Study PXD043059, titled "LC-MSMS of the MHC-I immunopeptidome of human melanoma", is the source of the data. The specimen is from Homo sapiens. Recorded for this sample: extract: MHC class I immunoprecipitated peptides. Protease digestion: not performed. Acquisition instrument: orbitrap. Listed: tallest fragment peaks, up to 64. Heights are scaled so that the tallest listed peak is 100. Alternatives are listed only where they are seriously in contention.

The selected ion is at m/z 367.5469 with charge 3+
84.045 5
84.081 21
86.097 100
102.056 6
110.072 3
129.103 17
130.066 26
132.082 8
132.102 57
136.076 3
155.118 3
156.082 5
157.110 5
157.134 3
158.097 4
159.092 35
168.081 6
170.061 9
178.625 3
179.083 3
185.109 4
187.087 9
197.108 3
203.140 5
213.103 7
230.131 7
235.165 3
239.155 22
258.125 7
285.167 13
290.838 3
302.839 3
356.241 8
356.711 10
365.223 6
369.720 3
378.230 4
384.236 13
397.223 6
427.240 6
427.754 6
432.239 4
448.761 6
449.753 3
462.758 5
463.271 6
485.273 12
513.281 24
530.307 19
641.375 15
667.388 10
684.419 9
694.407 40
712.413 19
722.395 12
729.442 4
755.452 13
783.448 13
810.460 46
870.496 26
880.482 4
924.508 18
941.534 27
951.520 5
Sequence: RQVEKAWAL, very high, 99%
Molecular formula: C50H81N15O13; Backbone bonds with an ion: 7 of 8; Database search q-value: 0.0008; Protein match: Bifunctional coenzyme A synthase (COASY, Q13057); Location: 543-551; Species: Homo sapiens; Neutral mass: 1099.619 Da
Matched peaks: 84.05 = imm. E-H2O; 84.08 = imm. K-NH3; 86.10 = imm. L/I; 102.06 = imm. E; 132.10 = y1; 159.09 = imm. W; 203.14 = y2; 230.13 = AW-CO internal; 258.13 = AW internal; 285.17 = b2; 356.24 = a3; 356.71 = b6(2+); 384.24 = b3; 449.75 = b7(2+); 485.27 = b8(2+); 513.28 = b4; 641.38 = b5; 684.42 = a6; 694.41 = b6-H2O; 712.41 = b6; 880.48 = b7-H2O; 951.52 = b8-H2O